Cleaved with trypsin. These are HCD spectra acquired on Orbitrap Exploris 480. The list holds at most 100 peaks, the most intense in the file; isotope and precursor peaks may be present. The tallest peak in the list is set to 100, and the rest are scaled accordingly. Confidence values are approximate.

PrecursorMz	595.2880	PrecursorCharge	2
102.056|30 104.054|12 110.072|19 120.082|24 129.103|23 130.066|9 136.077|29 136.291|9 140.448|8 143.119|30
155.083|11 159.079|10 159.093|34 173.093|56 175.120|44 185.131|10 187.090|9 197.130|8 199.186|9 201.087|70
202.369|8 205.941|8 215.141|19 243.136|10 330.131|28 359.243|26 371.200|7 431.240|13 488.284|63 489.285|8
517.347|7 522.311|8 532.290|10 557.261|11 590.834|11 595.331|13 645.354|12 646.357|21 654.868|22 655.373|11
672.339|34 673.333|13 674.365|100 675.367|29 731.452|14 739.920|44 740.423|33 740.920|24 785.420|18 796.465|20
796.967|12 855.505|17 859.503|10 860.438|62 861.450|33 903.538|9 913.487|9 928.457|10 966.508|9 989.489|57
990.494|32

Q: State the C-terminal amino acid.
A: Arginine (R).

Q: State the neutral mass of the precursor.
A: 1188.561 Da, obtained as 2 × (m/z − 1.00728).

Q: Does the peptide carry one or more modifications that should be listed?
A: None.

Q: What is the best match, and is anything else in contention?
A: AEEWWEALR, probability 99%

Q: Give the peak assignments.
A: 175.120 = y1, 359.243 = y3, 488.284 = y4, 674.365 = y5, 860.438 = y6, 989.489 = y7, 201.087 = b2, 330.131 = b3, 173.093 = a2, 185.131 = internal AL, 102.056 = imm E, 159.093 = imm W, 489.285 = y4 M+1, 675.367 = y5 M+1, 990.494 = y7 M+1